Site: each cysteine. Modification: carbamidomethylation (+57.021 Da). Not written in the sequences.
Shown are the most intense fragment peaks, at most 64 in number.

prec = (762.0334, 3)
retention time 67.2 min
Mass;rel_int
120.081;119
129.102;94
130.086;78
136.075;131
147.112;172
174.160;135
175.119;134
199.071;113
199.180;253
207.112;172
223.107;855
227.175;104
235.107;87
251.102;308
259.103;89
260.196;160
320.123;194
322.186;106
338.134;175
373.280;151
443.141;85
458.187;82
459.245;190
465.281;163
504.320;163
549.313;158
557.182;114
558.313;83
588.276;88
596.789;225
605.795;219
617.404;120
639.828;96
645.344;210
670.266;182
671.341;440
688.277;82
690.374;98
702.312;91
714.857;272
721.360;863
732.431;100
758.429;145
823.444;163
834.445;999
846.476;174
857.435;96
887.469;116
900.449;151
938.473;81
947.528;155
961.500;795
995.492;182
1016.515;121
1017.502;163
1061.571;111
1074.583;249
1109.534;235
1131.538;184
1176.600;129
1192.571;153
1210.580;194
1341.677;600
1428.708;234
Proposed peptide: SYSFSGNLSPLDEELSVHFR
Confidence: 99%
Formula: C102H150N26O34; Precursor error: -1.1 ppm; Matched intensity: 38%; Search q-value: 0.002; From protein: Probable circularly permuted 1,3-beta-glucanase TOS1 (TOS1, A0A1D8PJA8); Location: 66-85
Labelled peaks:
* 223.107 = a2
* 1341.677 = y11
* 671.341 = y11++
* 251.102 = b2
* 714.857 = y12++
* 1428.708 = y12
* 645.344 = y5
* 320.123 = b3-H2O
* 459.245 = y3
* 1131.538 = y9
* 338.134 = b3
* 1017.502 = y18++
* 900.449 = y16++
* 758.429 = y6
* 175.119 = y1
* 136.075 = imm Y
* 1016.515 = y8
* 120.081 = imm F
* 887.469 = y7
* 322.186 = y2
* 259.103 = internal SGN
* 558.313 = y4

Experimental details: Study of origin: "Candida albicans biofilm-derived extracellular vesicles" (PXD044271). Sample species: Candida albicans. Sample conditions: strain: SC5314; material: biofilm-derived extracellular vesicles; medium: RPMI 1640 with HEPES; time: 48 h biofilm growth. Cleavage enzyme: trypsin. Which instrument? Q Exactive HF.